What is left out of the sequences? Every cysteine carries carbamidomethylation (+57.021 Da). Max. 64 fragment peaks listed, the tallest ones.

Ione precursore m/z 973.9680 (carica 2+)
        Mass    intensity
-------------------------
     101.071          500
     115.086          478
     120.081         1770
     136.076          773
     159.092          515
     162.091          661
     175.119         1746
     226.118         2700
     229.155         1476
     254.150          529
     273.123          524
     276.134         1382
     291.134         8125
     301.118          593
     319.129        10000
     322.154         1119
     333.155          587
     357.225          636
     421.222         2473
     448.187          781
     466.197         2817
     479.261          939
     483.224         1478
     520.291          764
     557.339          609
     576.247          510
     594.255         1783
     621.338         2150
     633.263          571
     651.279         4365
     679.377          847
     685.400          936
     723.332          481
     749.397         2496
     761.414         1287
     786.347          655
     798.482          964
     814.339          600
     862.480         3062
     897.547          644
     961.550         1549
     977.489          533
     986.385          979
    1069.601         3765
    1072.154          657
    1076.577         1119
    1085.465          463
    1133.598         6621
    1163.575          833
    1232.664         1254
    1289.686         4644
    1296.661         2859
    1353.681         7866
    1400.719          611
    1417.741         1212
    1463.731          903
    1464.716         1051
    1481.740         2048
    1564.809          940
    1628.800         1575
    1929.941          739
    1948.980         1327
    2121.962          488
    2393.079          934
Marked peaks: [(101.071, "Q immonium"), (120.081, "F immonium"), (136.076, "Y immonium"), (175.119, "y1"), (276.134, "internal-FQ"), (291.134, "a2"), (301.118, "b2-H2O"), (319.129, "b2"), (322.154, "y2"), (333.155, "internal-FQG"), (357.225, "y3-CH4SO"), (421.222, "y3"), (448.187, "b3-H2O"), (466.197, "b3"), (520.291, "y4"), (557.339, "y5-CH4SO"), (576.247, "b4-H2O"), (594.255, "b4"), (621.338, "y5"), (633.263, "b5-H2O"), (651.279, "b5"), (685.400, "y6-CH4SO"), (749.397, "y6"), (786.347, "a6"), (798.482, "y7-CH4SO"), (814.339, "b6"), (862.480, "y7"), (897.547, "y8-CH4SO"), (961.550, "y8"), (986.385, "b8"), (1069.601, "y10-CH4SO"), (1076.577, "y9"), (1085.465, "b9"), (1133.598, "y10"), (1232.664, "y11-CH4SO"), (1289.686, "y12-CH4SO"), (1296.661, "y11"), (1353.681, "y12"), (1417.741, "y13-CH4SO"), (1463.731, "y13-H2O"), (1464.716, "y13-NH3"), (1481.740, "y13"), (1564.809, "y14-CH4SO"), (1628.800, "y14")]
Best hit: (+26.02)-EYFQGYGDVLQTVVM(+15.99)R (85%)
Precursor error: -1.5 ppm; Cleavages seen: 14 of 15; Source protein: Heterogeneous nuclear ribonucleoprotein 1-like (LOC104215605, A0A1U7VBL5); Position in protein: 24-39; Measured neutral mass: 1945.921 Da; Order not shown by the fragments: E1-Y2

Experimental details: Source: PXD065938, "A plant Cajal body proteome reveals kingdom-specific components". Biological source: Nicotiana benthamiana. The study isolates plant Cajal bodies from Nicotiana benthamiana leaves by fluorescence-activated nuclei and particle sorting of coilin-GFP-labelled particles and profiles them by label-free proteomics against nuclear input and negative-control samples. TurboID proximity labelling with Cajal body proteins as baits, against free TurboID, complements the isolated proteome. The deposited runs are search-engine peak list partitions, each pooling spectra from all samples of one experiment. Sample details: material: leaf nuclear fractions and isolated Cajal bodies; extract: fluorescence-activated sorted nuclei and particles, crosslink reversed; method: label-free, Orbitrap Exploris 480, top20 HCD; pooled peak list. The proteins were cleaved with trypsin. These are deconvoluted peaks, so an ion of higher charge, the precursor included, can appear at its 1+ m/z.